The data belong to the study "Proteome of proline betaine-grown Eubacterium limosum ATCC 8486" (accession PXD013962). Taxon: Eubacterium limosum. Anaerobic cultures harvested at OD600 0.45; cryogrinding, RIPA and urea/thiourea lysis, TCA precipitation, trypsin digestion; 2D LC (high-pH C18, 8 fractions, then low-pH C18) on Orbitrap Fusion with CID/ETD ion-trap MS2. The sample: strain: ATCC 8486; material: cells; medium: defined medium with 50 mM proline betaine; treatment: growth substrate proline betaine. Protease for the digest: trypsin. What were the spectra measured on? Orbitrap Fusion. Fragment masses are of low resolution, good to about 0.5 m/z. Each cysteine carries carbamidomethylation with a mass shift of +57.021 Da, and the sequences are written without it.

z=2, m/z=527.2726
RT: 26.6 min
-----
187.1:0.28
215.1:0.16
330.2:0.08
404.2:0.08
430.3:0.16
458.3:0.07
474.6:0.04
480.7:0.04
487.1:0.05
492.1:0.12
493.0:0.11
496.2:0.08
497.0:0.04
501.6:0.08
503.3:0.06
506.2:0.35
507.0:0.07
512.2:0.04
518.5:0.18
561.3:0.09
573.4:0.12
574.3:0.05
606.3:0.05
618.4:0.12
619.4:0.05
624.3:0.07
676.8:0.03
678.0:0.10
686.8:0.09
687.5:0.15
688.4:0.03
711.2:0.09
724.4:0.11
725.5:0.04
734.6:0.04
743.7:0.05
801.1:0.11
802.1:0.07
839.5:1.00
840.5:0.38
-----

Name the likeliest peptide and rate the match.
TIDYMGVVR
Chance of being right: 0.99

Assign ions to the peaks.
187.1 is a2 | 215.1 is b2 | 330.2 is b3 | 430.3 is y4 | 518.5 is p-H2O++ | 561.3 is y5 | 606.3 is b5-H2O | 624.3 is b5 | 724.4 is y6 | 725.5 is y6 M+1 | 839.5 is y7 | 840.5 is y7 M+1

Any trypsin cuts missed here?
None present.

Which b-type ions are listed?
b2, b3 and b5.